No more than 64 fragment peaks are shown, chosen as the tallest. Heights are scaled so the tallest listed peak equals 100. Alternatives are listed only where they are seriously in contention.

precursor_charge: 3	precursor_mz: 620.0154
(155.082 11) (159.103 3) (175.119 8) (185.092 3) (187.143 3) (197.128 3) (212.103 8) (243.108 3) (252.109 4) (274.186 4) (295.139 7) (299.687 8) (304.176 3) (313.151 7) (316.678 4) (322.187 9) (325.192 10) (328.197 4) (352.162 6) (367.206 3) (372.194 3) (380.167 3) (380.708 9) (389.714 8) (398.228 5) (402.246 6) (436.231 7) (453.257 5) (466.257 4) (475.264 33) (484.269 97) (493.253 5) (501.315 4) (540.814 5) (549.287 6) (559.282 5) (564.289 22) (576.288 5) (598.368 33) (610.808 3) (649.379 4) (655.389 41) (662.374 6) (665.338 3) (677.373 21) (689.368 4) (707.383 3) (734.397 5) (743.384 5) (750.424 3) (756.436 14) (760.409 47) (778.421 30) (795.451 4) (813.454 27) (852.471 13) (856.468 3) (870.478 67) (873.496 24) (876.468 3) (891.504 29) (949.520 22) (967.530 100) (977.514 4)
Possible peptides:
- ALHNQITLPGGTGPVQVR, secure
Elemental formula: C81H136N26O24; Mass error: +1.2 ppm; Explained intensity: 88%; Cleavages seen: 15 of 17; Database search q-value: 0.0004; Observed mass: 1857.024 Da; Residues the ladder does not order: A1-H3
Fragment assignments: 155.082 (internal PG); 175.119 (y1+); 197.128 (internal PV); 212.103 (internal PGG); 243.108 (internal NQ); 252.109 (internal HN); 274.186 (y2+); 299.687 (y5++); 304.176 (b3-H2O+); 313.151 (internal PGGT); 322.187 (b3+); 328.197 (y6++); 380.167 (internal HNQ); 380.708 (b7-H2O++); 389.714 (b7++); 398.228 (y8-H2O++); 402.246 (y3+); 436.231 (b4+); 475.264 (y10-H2O++); 484.269 (y10++); 493.253 (internal LHNQ); 501.315 (y4+); 540.814 (y11++); 564.289 (b5+); 598.368 (y5+); 649.379 (a6+); 655.389 (y6+); 677.373 (b6+); 750.424 (a7+); 756.436 (y7+); 760.409 (b7-H2O+); 778.421 (b7+); 795.451 (y8-H2O+); 813.454 (y8+); 852.471 (y9-H2O+); 870.478 (y9+); 873.496 (b8-H2O+); 891.504 (b8+); 949.520 (y10-H2O+); 967.530 (y10+)

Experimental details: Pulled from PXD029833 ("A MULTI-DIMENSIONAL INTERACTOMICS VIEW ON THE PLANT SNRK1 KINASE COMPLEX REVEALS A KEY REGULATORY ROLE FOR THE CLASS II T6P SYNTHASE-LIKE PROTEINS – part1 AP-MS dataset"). The sample was obtained from Arabidopsis thaliana. Digestion: trypsin.